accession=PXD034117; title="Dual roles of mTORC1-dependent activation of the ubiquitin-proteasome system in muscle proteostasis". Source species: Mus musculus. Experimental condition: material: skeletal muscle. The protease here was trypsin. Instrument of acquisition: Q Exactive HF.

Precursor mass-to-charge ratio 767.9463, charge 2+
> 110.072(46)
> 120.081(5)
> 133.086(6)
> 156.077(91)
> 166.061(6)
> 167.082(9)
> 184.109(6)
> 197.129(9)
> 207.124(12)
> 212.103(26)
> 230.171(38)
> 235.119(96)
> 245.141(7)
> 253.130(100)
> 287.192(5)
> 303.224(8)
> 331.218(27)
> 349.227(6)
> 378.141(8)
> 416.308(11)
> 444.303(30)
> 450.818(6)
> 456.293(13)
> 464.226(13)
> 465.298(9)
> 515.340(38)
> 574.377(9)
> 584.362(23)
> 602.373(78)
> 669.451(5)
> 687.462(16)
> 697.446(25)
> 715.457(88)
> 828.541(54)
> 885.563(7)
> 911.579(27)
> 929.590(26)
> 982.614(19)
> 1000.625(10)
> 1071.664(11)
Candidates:
* [TMT6plex]-TIASLLTAAPNPH (99%)
Formula: C66[13C]4H116N17[15N]O20 | Monoisotopic mass: 1533.8718 Da | Matched intensity: 89% | Bond coverage: 11 of 12 | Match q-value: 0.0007 | Source protein: Synaptopodin 2-like protein (Synpo2l, Q8BWB1) | Position in protein: 276-288 | Taxon: Mus musculus | Cleavage: one end was not made by the enzyme
Assigned peaks:
  253.130 y2
  235.119 y2-H2O
  156.077 y1
  715.457 b5
  602.373 b4
  828.541 b6
  110.072 H immonium
  515.340 b3
  230.171 whole tag
  444.303 b2
  331.218 b1
  911.579 b7-H2O
  929.590 b7
  212.103 internal-PN
  697.446 b5-H2O
  584.362 b4-H2O
  982.614 b8-H2O
  687.462 a5
  464.226 y4
  416.308 a2
  1071.664 b9
  1000.625 b8
  574.377 a4
  303.224 a1
  184.109 internal-PN-CO